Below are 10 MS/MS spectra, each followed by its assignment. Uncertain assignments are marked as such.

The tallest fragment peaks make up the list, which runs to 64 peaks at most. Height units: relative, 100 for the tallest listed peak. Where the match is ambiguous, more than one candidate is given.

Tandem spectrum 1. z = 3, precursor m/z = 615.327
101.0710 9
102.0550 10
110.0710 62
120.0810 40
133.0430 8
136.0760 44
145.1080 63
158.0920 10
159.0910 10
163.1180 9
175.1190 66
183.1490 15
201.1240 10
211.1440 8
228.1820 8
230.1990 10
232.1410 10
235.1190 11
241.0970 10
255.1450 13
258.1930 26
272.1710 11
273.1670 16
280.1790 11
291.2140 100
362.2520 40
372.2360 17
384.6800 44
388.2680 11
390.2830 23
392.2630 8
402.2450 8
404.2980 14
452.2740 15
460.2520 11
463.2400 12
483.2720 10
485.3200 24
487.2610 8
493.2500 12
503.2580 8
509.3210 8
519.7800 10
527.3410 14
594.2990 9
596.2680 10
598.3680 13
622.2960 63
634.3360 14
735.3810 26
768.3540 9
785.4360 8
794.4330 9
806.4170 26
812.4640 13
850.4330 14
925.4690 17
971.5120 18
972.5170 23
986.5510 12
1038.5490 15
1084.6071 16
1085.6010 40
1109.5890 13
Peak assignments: y1 (291.2140); y4 (735.3810); y5 (806.4170); y6++ (460.2520); b7 (925.4690); b7++ (463.2400); b8 (1038.5490); b8++ (519.7800); b9 (1109.5890); y7-H2O (972.5170); y7-NH3++ (487.2610); immonium Q (101.0710); immonium E (102.0550); immonium H (110.0710); immonium W (159.0910); cleaved tag (145.1080)
Possible identities: {"(itraq4)-ELAHMQALAEEWK(itraq4)": "45%"}

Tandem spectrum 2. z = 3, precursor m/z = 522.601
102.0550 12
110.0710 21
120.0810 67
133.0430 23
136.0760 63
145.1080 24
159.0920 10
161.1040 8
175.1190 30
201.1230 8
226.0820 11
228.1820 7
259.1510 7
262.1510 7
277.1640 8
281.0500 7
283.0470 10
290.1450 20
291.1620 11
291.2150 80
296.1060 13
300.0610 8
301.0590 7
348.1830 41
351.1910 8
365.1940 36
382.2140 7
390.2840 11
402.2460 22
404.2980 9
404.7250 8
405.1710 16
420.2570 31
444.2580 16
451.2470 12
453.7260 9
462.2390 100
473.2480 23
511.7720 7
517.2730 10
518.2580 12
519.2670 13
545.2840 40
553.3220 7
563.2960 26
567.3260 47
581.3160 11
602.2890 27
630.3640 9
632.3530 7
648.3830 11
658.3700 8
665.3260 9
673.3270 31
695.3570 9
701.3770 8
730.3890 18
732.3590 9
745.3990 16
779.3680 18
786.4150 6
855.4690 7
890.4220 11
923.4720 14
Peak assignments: y1 (291.2150); y2 (420.2570); y3 (567.3260); y4 (730.3890); y5 (890.4220); b2 (365.1940); b4 (563.2960); y2-H2O (402.2460); b4-H2O (545.2840); b5-H2O (658.3700); immonium E (102.0550); immonium F (120.0810); immonium C(cam) (133.0430); immonium Y (136.0760); cleaved tag (145.1080)
Possible identities: {"(itraq4)-GYPTIC(cam)YFEK(itraq4)": "99%"}
Share of listed intensity explained: 42%

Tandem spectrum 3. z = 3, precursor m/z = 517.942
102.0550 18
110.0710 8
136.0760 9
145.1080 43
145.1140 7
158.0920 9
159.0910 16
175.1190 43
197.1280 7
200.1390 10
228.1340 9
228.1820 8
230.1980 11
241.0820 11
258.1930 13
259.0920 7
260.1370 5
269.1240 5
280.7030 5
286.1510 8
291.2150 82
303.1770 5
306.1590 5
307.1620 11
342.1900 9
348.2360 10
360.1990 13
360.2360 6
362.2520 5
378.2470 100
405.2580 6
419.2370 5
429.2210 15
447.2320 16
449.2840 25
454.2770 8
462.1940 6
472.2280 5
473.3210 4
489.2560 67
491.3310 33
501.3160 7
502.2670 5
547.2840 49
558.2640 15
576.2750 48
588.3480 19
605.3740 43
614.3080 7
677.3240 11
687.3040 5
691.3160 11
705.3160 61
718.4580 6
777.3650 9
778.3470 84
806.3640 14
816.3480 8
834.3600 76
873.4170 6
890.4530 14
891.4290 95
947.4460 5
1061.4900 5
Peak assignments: y1 (291.2150); y2 (378.2470); y3 (491.3310); y4 (605.3740); y5 (718.4580); b3 (360.1990); b4 (447.2320); b5 (576.2750); b6 (705.3160); b7 (834.3600); b8 (947.4460); b9 (1061.4900); y2-H2O (360.2360); y3-H2O (473.3210); y4-NH3 (588.3480); b3-H2O (342.1900); b4-H2O (429.2210); b5-H2O (558.2640); b6-H2O (687.3040); b7-H2O (816.3480); a4 (419.2370); a6 (677.3240); a7 (806.3640); internal-IN-CO (200.1390); internal-IN (228.1340); internal-EE-H2O (241.0820); internal-EE (259.0920); immonium E (102.0550); cleaved tag (145.1080)
Possible identities: {"(itraq4)-GGTSEEEINLSK(itraq4)": "99%"}
Share of listed intensity explained: 54%

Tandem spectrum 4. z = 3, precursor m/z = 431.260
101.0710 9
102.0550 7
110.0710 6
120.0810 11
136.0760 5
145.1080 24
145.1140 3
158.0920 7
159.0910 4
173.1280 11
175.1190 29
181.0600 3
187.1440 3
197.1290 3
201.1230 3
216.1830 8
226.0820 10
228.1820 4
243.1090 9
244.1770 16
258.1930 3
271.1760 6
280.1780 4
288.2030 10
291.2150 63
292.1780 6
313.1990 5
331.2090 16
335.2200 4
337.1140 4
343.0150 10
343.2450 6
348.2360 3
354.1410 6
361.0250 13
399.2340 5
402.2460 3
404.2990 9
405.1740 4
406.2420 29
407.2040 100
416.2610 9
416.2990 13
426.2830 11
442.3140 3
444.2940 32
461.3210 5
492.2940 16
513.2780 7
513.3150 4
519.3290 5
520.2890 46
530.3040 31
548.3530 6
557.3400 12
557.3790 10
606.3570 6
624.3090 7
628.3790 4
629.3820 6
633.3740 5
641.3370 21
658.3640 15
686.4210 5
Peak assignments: y1 (291.2150); y2 (406.2420); y3 (519.3290); y4 (606.3570); b1 (244.1770); b2 (331.2090); b3 (444.2940); b4 (557.3790); b5 (686.4210); b2-H2O (313.1990); b3-H2O (426.2830); a1 (216.1830); a3 (416.2990); immonium E (102.0550); cleaved tag (145.1080)
Possible identities: {"(itraq4)-VSILESLDK(itraq4)": "99%"}
Share of listed intensity explained: 33%

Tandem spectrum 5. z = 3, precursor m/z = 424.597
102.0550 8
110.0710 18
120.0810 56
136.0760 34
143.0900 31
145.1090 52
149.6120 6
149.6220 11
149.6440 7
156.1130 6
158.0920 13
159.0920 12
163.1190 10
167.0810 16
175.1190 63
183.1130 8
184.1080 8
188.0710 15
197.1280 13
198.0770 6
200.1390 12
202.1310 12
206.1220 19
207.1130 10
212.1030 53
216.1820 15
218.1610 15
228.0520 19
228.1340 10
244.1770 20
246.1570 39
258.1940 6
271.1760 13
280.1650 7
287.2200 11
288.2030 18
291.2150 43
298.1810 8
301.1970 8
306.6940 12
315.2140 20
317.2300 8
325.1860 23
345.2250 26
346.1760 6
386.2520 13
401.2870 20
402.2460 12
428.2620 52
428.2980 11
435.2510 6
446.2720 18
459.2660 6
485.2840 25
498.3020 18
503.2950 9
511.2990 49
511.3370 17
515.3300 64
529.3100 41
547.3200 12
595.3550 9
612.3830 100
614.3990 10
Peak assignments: y1 (175.1190); y2 (288.2030); y3 (401.2870); y4 (515.3300); y5 (612.3830); y5++ (306.6940); b1 (246.1570); b2 (345.2250); b3 (446.2720); b4 (547.3200); y1-NH3 (158.0920); y2-NH3 (271.1760); y4-NH3 (498.3020); y5-NH3 (595.3550); y5-NH3++ (298.1810); b3-H2O (428.2620); b4-H2O (529.3100); a1 (218.1610); a2 (317.2300); internal-PN-CO (184.1080); internal-NI-CO (200.1390); internal-PN (212.1030); internal-NI (228.1340); internal-LPN (325.1860); cleaved tag (145.1090)
Possible identities: {"(itraq4)-TVTTLPNILR": "99%"}
Share of listed intensity explained: 54%

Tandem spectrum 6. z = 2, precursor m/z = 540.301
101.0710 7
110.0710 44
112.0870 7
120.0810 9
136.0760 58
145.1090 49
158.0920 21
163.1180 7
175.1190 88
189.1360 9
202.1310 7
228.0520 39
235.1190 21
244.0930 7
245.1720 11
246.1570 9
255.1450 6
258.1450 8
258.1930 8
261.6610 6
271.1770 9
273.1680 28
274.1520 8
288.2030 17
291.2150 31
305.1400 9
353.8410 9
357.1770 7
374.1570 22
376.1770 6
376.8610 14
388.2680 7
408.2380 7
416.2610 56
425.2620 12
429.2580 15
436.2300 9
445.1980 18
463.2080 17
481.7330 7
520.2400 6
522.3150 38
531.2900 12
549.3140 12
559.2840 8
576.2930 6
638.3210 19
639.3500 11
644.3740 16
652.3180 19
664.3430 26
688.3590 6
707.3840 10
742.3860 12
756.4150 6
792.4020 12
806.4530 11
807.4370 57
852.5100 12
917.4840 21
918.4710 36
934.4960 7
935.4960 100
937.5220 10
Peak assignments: y1 (175.1190); y2 (288.2030); y3 (416.2610); y4 (531.2900); y5 (644.3740); y6 (807.4370); b1 (273.1680); b2 (436.2300); b3 (549.3140); b4 (664.3430); b5 (792.4020); y1-NH3 (158.0920); y2-NH3 (271.1770); a1 (245.1720); a2 (408.2380); internal-LDQ (357.1770); internal-YLDQ (520.2400); immonium Q (101.0710); immonium R-NH3 (112.0870); immonium Y (136.0760); cleaved tag (145.1090)
Possible identities: {"(itraq4)-QYLDQIR": "99%"}
Share of listed intensity explained: 43%

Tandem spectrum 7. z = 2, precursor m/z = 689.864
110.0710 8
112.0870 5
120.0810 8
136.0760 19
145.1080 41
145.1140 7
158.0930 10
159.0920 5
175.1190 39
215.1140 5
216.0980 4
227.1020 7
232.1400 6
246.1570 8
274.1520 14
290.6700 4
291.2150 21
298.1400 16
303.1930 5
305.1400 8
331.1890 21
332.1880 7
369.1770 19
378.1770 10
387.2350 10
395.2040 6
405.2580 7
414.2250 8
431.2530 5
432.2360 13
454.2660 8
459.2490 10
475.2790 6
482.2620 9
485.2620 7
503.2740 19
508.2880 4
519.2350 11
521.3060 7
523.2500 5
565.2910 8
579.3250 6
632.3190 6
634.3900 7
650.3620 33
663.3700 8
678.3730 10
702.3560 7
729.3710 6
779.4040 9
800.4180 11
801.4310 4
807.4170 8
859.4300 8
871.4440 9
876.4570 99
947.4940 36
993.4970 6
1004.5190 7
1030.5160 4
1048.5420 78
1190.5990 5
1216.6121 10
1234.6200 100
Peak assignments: y1 (175.1190); y2 (232.1400); y3 (395.2040); y4 (508.2880); y5 (579.3250); y6 (650.3620); y7 (779.4040); y8 (876.4570); y9 (947.4940); y10 (1048.5420); b1 (331.1890); b2 (432.2360); b3 (503.2740); b5 (729.3710); b7 (871.4440); y1-NH3 (158.0930); y2-NH3 (215.1140); y3-NH3 (378.1770); y8-NH3 (859.4300); b2-H2O (414.2250); b3-H2O (485.2620); a1 (303.1930); a3 (475.2790); internal-PE (227.1020); internal-APE (298.1400); internal-APEA (369.1770); internal-PEAAL (482.2620); immonium R-NH3 (112.0870); immonium Y (136.0760); immonium W (159.0920); cleaved tag (145.1080)
Possible identities: {"(itraq4)-WTAPEAALYGR": "99%"}
Share of listed intensity explained: 62%

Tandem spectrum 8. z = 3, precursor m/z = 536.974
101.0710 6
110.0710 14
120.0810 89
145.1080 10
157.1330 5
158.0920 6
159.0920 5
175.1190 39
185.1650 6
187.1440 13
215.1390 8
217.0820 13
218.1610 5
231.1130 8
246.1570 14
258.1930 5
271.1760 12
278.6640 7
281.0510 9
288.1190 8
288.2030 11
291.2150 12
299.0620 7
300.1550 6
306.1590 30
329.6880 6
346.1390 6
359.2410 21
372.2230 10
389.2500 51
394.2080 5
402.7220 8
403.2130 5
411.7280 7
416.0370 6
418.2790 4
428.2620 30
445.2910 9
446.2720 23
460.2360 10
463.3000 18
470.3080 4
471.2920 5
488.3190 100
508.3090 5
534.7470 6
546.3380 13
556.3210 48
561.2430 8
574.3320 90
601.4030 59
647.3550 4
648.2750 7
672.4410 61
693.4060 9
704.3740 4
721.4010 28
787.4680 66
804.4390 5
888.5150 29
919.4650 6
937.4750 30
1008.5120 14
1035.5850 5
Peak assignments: y1 (175.1190); y2 (288.2030); y3 (389.2500); y4 (488.3190); y5 (601.4030); y6 (672.4410); y7 (787.4680); y8 (888.5150); y9 (1035.5850); b1 (246.1570); b2 (359.2410); b3 (446.2720); b4 (574.3320); b5 (721.4010); b7 (937.4750); b8 (1008.5120); y1-NH3 (158.0920); y2-NH3 (271.1760); y3-NH3 (372.2230); y4-H2O (470.3080); y4-NH3 (471.2920); b3-H2O (428.2620); b4-H2O (556.3210); b5-NH3 (704.3740); b6-H2O (804.4390); b7-H2O (919.4650); a1 (218.1610); a3 (418.2790); a4 (546.3380); a5 (693.4060); internal-TI-CO (187.1440); internal-TI (215.1390); internal-TD (217.0820); internal-TDA (288.1190); internal-DAL (300.1550); immonium Q (101.0710); immonium F (120.0810); cleaved tag (145.1080)
Possible identities: {"(itraq4)-TLSQFTDALVTIR": "99%"}
Share of listed intensity explained: 82%

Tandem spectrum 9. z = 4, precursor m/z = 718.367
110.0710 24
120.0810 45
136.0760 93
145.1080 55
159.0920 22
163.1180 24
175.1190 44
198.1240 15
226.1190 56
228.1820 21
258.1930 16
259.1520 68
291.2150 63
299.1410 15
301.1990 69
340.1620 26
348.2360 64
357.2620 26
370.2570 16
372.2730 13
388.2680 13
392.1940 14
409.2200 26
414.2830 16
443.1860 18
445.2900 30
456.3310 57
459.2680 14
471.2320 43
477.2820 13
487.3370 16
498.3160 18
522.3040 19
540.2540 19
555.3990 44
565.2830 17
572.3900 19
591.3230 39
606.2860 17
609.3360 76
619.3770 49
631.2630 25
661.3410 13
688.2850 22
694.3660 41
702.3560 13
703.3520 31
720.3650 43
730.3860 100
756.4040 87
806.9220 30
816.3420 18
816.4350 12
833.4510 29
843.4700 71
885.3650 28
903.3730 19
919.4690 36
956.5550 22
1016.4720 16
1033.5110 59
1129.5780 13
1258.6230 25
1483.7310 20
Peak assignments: y1 (175.1190); y3 (409.2200); y4 (522.3040); y5 (609.3360); y6 (756.4040); y7 (919.4690); y8 (1033.5110); y10 (1258.6230); y12 (1483.7310); b1 (259.1520); b3 (471.2320); b4 (631.2630); b5 (688.2850); b6 (816.3420); b7 (903.3730); b10++ (694.3660); b12++ (806.9220); y3-NH3 (392.1940); y5-H2O (591.3230); b7-H2O (885.3650); internal-PQ-CO (198.1240); internal-PQ (226.1190); internal-PQN (340.1620); internal-K(itraq4)P (370.2570); internal-VK(itraq4) (372.2730); internal-K(itraq4)PQ (498.3160); internal-SLVK(itraq4) (572.3900); immonium F (120.0810); immonium Y (136.0760); cleaved tag (145.1080)
Possible identities: {"(itraq4)-NPDC(cam)GQSLVK(itraq4)PQPQNYFSLFSR": "99%"}
Share of listed intensity explained: 51%

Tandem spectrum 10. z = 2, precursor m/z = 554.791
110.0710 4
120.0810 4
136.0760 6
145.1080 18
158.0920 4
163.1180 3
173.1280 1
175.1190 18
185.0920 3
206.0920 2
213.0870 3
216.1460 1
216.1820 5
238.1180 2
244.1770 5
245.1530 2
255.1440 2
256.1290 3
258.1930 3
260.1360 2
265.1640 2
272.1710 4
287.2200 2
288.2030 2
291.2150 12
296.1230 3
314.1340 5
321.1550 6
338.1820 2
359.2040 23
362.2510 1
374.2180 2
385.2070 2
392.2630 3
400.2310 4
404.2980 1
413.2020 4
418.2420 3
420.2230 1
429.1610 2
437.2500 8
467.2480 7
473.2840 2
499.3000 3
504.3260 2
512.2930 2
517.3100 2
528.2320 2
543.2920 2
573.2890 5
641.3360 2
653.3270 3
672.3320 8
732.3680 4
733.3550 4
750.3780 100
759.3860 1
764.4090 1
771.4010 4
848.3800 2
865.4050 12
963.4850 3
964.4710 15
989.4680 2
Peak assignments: y1 (175.1190); y2 (338.1820); y3 (437.2500); y5 (653.3270); y6 (750.3780); y7 (865.4050); b1 (244.1770); b2 (359.2040); b4 (543.2920); b5 (672.3320); b6 (771.4010); y1-NH3 (158.0920); y2-NH3 (321.1550); y3-NH3 (420.2230); y6-H2O (732.3680); y6-NH3 (733.3550); y7-NH3 (848.3800); a1 (216.1820); internal-PS (185.0920); internal-DP (213.0870); internal-PSE-H2O (296.1230); internal-PSE (314.1340); internal-PSEV (413.2020); internal-DPSE (429.1610); immonium Y (136.0760); cleaved tag (145.1080)
Possible identities: {"(itraq4)-VDPSEVYR": "99%"}
Share of listed intensity explained: 69%

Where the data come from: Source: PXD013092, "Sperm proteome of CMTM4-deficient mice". The sample was prepared from Mus musculus. The protein sample was treated with trypsin for digestion. The spectra were recorded on Q Exactive.